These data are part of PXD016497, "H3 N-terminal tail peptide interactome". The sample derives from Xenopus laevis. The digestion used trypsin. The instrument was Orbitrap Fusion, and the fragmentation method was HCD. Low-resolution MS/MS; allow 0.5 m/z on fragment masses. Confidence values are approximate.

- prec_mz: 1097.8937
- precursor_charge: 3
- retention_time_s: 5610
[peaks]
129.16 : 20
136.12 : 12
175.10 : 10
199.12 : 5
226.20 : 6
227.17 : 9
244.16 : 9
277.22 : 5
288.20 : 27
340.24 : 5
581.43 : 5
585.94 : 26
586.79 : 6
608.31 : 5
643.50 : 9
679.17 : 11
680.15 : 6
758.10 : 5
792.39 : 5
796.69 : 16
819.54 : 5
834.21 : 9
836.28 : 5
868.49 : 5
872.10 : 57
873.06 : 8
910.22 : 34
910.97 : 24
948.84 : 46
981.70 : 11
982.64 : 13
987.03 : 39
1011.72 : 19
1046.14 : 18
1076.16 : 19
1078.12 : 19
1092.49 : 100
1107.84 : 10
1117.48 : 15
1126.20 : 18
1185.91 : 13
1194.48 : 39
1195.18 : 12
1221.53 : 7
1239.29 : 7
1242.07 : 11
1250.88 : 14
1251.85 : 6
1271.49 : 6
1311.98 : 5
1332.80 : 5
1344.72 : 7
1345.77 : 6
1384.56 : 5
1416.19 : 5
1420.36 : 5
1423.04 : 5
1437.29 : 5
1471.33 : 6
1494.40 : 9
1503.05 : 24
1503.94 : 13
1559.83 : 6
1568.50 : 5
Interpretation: AFDDDDIIHVEGNVNPVRDIEIIREELR
Confidence: good
Also possible: none
Calculated monoisotopic mass: 3290.6531 Da | Matched intensity: 48% | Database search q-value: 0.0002 | Source protein: Obg-like ATPase 1 (ola1, Q7ZWM6) | Species: Xenopus laevis | Precursor neutral mass: 3290.659 Da | Order not shown by the fragments: A1-D3, H9-V10, G12-R18, I20-I22, I23-E26
Identified fragments: y1 175.10, y2 288.20, y9(2+) 585.94, y10(2+) 643.50, b6 679.17, b6 M+1 680.15, b7 792.39, y20(3+) 796.69, y21(3+) 834.21, y22(3+) 872.10, y23(3+) 910.22, y24(3+) 948.84, y25(3+) 987.03, y17(2+) 1011.72, y18(2+) 1076.16, y20(2+) 1194.48, b22(2+) 1239.29, y21-H2O(2+) or y21-NH3(2+) 1242.07, y21(2+) 1250.88, b26(2+) 1503.05